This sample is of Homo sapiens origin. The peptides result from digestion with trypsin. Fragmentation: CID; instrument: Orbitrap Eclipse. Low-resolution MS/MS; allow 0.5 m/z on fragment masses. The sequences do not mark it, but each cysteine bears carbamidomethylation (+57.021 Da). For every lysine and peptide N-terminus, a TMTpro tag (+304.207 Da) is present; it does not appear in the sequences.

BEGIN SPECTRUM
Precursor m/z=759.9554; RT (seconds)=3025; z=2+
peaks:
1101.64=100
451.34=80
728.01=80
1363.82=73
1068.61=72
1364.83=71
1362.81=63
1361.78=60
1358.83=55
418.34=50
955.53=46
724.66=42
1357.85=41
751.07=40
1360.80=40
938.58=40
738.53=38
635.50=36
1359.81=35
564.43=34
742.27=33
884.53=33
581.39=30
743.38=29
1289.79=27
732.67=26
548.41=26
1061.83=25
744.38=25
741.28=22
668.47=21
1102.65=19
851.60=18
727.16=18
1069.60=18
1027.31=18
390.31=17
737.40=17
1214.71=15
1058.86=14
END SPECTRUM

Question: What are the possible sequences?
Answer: IYSSEAIK (confidence 0.99)

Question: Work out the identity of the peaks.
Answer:
y7 1101.64
y1 451.34
b7 1068.61
b1 418.34
b6 955.53
precursor-H2O++ 751.07
y6 938.58
y3 635.50
y2 564.43
b5 884.53
b2 581.39
b3 668.47
y7 isotope 1102.65
y5 851.60
b7 isotope 1069.60
a1 390.31
b4-H2O 737.40

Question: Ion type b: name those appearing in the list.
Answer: b1, b2, b3, b5, b6 and b7.

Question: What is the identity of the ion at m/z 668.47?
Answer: At m/z 668.47 the ion is b3, which denotes the first 3 residues (IYS), charge 1+.

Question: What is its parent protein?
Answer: Unconventional myosin-VI (MYO6, Q9UM54), residues 106 to 113.